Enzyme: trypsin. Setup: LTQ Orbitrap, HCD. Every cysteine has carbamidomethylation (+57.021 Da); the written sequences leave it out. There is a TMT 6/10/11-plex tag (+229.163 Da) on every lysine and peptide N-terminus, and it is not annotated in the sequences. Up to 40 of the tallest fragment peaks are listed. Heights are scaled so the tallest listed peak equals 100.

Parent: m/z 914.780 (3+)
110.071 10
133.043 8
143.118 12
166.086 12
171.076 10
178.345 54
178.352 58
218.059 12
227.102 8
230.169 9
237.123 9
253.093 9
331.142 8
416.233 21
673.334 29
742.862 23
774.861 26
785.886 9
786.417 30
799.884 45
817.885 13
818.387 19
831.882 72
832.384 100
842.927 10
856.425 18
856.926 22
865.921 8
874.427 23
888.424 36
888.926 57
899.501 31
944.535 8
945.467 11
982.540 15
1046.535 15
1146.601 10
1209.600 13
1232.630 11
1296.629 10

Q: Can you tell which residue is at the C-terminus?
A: Phenylalanine [F].

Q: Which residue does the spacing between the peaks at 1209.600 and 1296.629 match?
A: A difference of 87.029 is observed; it matches serine (S), residue mass 87.032.

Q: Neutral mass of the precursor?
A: Evaluating 3 × (m/z − 1.00728) gives 2741.318 Da.

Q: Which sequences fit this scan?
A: ADQELLM[+15.9949]YSHDNIICGITSVAF
Confidence: very high, 99%
Not ruled out: none found

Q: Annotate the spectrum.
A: y1 +F (166.086); y2 +A (237.123); b2 +AD (416.233); b4 +QE (673.334); b5 +L (786.417); b6 +L (899.501); b7 +M[+15.9949] (1046.535); b8 +Y (1209.600); b9 +S (1296.629); b11²⁺ +HD (774.861); b12²⁺ +N (831.882); b13²⁺ +I (888.424); b7-CH4SO (982.540); b9-CH4SO (1232.630); internal ICG (331.142); imm(H) (110.071); imm(C(cam)) (133.043); intact tag (230.169); b12²⁺ iso1 (832.384); b13²⁺ iso1 (888.926)

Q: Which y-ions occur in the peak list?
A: y1 and y2.

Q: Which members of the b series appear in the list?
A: b2, b4, b5, b6, b7, b8, b9, b11, b12 and b13.

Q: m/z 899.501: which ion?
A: Identity of m/z 899.501: b6 - the first 6 residues (ADQELL), charge 1+.